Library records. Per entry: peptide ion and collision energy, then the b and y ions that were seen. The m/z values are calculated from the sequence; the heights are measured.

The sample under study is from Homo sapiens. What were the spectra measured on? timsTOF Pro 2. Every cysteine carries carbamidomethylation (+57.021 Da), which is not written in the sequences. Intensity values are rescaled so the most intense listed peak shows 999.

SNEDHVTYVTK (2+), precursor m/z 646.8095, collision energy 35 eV
'248.160','223' [y2] '446.152','755' [b4] '510.292','723' [y4] '583.211','691' [b5] '611.340','595' [y5]
'682.279','872' [b6] '710.408','850' [y6] '783.327','755' [b7] '847.467','287' [y7] '946.390','372' [b8]
'962.494','542' [y8] '1045.458','733' [b9] '1091.537','999' [y9] '1146.506','361' [b10]

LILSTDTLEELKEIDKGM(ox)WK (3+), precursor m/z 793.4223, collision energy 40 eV
'780.371','426' [y6] '976.488','853' [y16^2] '1020.004','999' [y17^2] '1076.546','866' [y18^2] '1263.677','586' [y10]

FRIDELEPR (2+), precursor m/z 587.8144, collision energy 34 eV
'272.172','738' [y2] '304.177','333' [b2] '514.298','170' [y4] '532.288','327' [b4] '643.341','405' [y5]
'661.330','444' [b5] '758.368','385' [y6] '774.414','124' [b6] '871.452','999' [y7] '903.457','797' [b7]
'1000.510','418' [b8]

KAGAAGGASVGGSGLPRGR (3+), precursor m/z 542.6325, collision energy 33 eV
'557.310','500' [y12^2] '585.821','282' [y13^2] '649.850','999' [y15^2] '685.368','271' [y16^2] '713.879','695' [y17^2]
'749.398','288' [y18^2]

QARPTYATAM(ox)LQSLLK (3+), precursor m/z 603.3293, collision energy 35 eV
'260.197','561' [y2] '356.204','417' [b3] '359.188','643' [b6^2] '373.281','910' [y3] '394.706','335' [b7^2]
'445.230','575' [b8^2] '460.313','999' [y4] '510.792','657' [y9^2] '554.266','855' [b10^2] '554.305','335' [b5]
'588.372','370' [y5] '701.456','465' [y6] '717.368','438' [b6] '718.354','452' [b13^2] '788.405','356' [b7]
'840.461','404' [y15^2] '848.491','185' [y7] '889.453','493' [b8] '919.528','404' [y8] '960.490','513' [b9]
'1020.576','233' [y9] '1091.613','301' [y10]

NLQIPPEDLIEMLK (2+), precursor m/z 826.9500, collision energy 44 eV
'228.134','716' [b2] '356.193','744' [b3] '469.277','207' [b4] '861.475','94' [y7] '1184.623','999' [y10]
'1297.707','330' [y11]

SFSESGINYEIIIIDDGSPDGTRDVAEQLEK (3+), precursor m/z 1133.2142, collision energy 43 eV
'322.140','347' [b3] '451.182','272' [b4] '538.214','458' [b5] '595.236','169' [b6] '708.320','264' [b7]
'729.365','999' [y13^2] '801.392','231' [y15^2] '822.363','202' [b8] '858.905','95' [y16^2] '916.419','454' [y17^2]
'972.961','256' [y18^2] '985.426','264' [b9] '1029.503','347' [y19^2] '1086.045','223' [y20^2] '1207.108','281' [y22^2]
'1288.640','355' [y23^2] '1340.637','334' [b12] '1345.661','281' [y24^2] '1430.714','132' [y26^2] '1453.721','157' [b13]
'1457.723','136' [y13] '1474.230','256' [y27^2] '1538.751','116' [y28^2] '1566.805','244' [b14] '1582.267','165' [y29^2]

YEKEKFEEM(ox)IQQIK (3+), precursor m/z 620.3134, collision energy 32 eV
'293.113','391' [b2] '388.255','266' [y3] '477.732','521' [b7^2] '516.314','266' [y4] '542.253','727' [b8^2]
'550.251','505' [b4] '615.771','402' [b9^2] '629.398','391' [y5] '672.313','489' [b10^2] '678.346','386' [b5]
'719.866','478' [y11^2] '736.342','999' [b11^2] '776.433','342' [y6] '783.913','657' [y12^2] '800.372','396' [b12^2]
'825.414','288' [b6] '848.435','342' [y13^2] '856.914','548' [b13^2] '905.476','255' [y7] '954.457','434' [b7]
'1034.519','271' [y8] '1181.587','293' [y9] '1309.682','326' [y10]

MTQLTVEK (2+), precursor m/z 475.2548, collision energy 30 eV
'476.271','977' [y4] '589.356','999' [y5] '674.354','680' [b6] '717.414','99' [y6] '818.462','867' [y7]

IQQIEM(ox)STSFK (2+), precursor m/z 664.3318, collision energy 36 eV
'242.150','742' [b2] '370.208','999' [b3] '381.213','89' [y3] '483.293','574' [b4] '569.293','841' [y5]
'716.328','969' [y6] '759.371','910' [b6] '845.371','544' [y7] '958.455','633' [y8] '1086.514','653' [y9]